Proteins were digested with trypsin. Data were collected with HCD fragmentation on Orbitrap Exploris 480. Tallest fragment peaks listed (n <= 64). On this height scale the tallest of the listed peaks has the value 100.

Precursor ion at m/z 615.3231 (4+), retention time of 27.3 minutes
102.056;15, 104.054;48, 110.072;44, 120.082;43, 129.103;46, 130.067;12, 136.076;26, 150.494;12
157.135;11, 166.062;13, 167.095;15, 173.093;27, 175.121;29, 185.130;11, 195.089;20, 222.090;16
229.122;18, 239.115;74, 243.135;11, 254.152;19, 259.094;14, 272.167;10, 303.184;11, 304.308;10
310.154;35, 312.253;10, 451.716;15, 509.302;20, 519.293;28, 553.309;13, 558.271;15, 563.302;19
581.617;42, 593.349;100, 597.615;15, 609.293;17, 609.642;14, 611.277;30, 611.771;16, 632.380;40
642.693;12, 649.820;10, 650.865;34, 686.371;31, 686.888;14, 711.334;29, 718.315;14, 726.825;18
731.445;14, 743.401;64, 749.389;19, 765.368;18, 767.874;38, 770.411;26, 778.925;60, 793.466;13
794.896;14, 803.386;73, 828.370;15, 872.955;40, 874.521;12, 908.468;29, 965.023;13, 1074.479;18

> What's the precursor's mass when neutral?
2457.263 Da, i.e. (m/z − 1.00728) × 4.

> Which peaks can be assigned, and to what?
y1 175.121, y8^2 509.302, y10^2 593.349, y11^2 650.865, y12^2 686.371, y13^2 743.401, y14^2 778.925, y15^3 563.302, y16^2 872.955, y17^2 908.468, y18^2 965.023, b2 173.093, b3 272.167, y14-NH3^2 770.411, b3-H2O 254.152, Imm-E 102.056, Imm-M 104.054, Imm-H 110.072

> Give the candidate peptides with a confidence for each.
ATVEEIAGMANADPAHVEKVLHR, near certain

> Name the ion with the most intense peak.
That peak, m/z 593.349, is y10^2: the last 10 residues (PAHVEKVLHR), charge 2+.

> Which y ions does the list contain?
y1, y8, y10, y11, y12, y13, y14, y15, y16, y17 and y18.

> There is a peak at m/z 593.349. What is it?
m/z 593.349, ion y10^2, the last 10 residues (PAHVEKVLHR), charge 2+.

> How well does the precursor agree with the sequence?
The deviation from the calculated m/z of 615.3181 is +8.1 ppm.